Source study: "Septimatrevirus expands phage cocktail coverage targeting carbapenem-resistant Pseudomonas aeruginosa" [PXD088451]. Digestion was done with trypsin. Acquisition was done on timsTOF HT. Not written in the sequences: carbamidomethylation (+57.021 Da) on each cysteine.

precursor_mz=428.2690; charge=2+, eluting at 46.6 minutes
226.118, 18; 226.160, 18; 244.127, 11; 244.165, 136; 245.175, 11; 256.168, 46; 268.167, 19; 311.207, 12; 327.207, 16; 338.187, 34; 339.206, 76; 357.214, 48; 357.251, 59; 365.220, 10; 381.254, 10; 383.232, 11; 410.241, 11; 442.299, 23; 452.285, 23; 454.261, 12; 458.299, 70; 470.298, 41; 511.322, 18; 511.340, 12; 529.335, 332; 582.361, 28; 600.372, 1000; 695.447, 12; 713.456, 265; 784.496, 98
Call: AAIAATLPK (very high)
Theoretical neutral mass: 854.5226 Da | Backbone bonds with an ion: 7 of 8 | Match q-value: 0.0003 | Neutral mass: 854.523 Da | Order taken from the database: P8-K9
Explained peaks:
226.118, 18 = n/a; 226.160, 18 = n/a; 244.127, 11 = n/a; 244.165, 136 = y2; 245.175, 11 = n/a; 256.168, 46 = b3; 268.167, 19 = n/a; 311.207, 12 = n/a; 327.207, 16 = b4; 338.187, 34 = n/a; 339.206, 76 = n/a; 357.214, 48 = int(IAAT); 357.251, 59 = y3; 365.220, 10 = n/a; 381.254, 10 = n/a; 383.232, 11 = int(ATLP); 410.241, 11 = n/a; 442.299, 23 = n/a; 452.285, 23 = n/a; 454.261, 12 = n/a; 458.299, 70 = y4; 470.298, 41 = n/a; 511.322, 18 = y5-18; 511.340, 12 = n/a; 529.335, 332 = y5; 582.361, 28 = y6-18; 600.372, 1000 = y6; 695.447, 12 = y7-18; 713.456, 265 = y7; 784.496, 98 = y8